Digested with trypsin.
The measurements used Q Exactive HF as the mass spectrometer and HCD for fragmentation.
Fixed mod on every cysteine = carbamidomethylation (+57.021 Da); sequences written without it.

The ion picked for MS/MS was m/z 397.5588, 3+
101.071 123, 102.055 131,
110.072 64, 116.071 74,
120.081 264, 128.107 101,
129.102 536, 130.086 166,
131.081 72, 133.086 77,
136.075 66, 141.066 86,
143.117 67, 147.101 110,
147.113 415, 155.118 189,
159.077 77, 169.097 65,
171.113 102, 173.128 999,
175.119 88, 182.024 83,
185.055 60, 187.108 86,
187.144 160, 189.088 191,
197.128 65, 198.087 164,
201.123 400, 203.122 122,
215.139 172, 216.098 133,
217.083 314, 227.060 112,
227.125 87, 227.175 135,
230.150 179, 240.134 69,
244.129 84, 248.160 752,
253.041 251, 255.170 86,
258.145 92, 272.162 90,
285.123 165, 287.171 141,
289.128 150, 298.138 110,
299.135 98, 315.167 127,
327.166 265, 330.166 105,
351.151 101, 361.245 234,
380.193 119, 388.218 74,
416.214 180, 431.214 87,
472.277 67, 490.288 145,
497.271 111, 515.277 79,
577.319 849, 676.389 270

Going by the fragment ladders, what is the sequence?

Charge 3+ and m/z 397.5588 put the neutral mass of the precursor at 1189.655 Da.

y-ion series, C-terminus onward, starting at 19.018 (water plus a proton):
y1 147.113: +128.095 = K
y2 248.160: +101.047 = T
y3 361.245: +113.085 = L/I
y4 490.288: +129.043 = E
y5 577.319: +87.031 = S
y6 676.389: +99.070 = V
The gap from the last y ion to the whole peptide (MH+) is 514.27, which corresponds to a stretch that the mass alone does not identify

We read the b series from the N-terminus, starting from a proton (1.007):
b2 201.123: +200.116 = a gap that fits L/I + S, or T + V (order open)
b3 272.162: +71.039 = A
b5 416.214: +144.052 = a gap that fits G + S (order open)
b6 515.277: +99.063 = V

These steps get as far as [200.116]A[144.052]VVSELTK, leaving the gaps open. Each L may be isoleucine.

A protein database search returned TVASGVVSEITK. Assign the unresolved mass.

The gap of 200.116 is TV, calculated 200.116.
The gap of 144.052 is SG, calculated 144.053.
Its calculated mass is 1189.655 Da, and the precursor gives 1189.655.

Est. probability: 99%
Peak annotations:
y1 147.113
y2 248.160
y3 361.245
y4 490.288
y5 577.319
y6 676.389
b2 201.123
b3 272.162
b5 416.214
b6 515.277
y1-18 129.102
y1-17 130.086
y2-18 230.150
y2-17^2 116.071
y4-18 472.277
b6-18 497.271
a2 173.128
a5 388.218
int AS-28 131.081
int AS-18 141.066
int VA-28 143.117
int AS 159.077
int VS-18 169.097
int VA 171.113
int VS 187.108
int IT-28 187.144
int SE-28 189.088
int IT-18 197.128
int ASG-18 198.087
int IT 215.139
int ASG 216.098
int SE 217.083
int VAS-18 240.134
int SGV 244.129
int VAS 258.145
int VASG 315.167
int SEI 330.166
int SEIT 431.214
imm E 102.055